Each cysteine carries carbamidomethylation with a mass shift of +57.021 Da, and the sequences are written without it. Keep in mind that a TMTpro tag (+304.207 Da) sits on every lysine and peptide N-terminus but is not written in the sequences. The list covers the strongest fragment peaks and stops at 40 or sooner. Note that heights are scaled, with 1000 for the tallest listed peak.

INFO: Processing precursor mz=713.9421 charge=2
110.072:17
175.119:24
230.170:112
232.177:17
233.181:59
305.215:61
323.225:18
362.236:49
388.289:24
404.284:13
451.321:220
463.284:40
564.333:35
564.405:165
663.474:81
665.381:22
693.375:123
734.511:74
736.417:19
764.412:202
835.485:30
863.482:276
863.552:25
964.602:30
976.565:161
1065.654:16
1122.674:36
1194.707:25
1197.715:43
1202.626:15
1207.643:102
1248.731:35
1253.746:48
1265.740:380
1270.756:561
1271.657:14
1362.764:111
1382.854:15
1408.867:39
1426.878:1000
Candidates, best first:
1. GTTEAVIK: 99%
PTMs: only the fixed ones
Mass error: +0.6 ppm
Share of listed intensity explained: 61%
Organism: Python bivittatus
Neutral mass: 1425.870 Da
Fragment matches: 305.215: tag ion, 362.236: b1, 451.321: y1, 463.284: b2, 564.333: b3, 564.405: y2, 663.474: y3, 665.381: a4, 693.375: b4, 734.511: y4, 736.417: a5, 764.412: b5, 835.485: a6, 863.482: b6, 863.552: y5, 964.602: y6, 976.565: b7, 1065.654: y7, 1426.878: p

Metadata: The sample was obtained from Python bivittatus. The sample: material: heart ventricle tissue; mixed: pooled feeding timepoints (TMT multiplex). Digested with trypsin. The experiment used Q Exactive HF-X as its mass spectrometer. Fragment peaks have been charge-reduced to 1+ wherever their charge could be determined.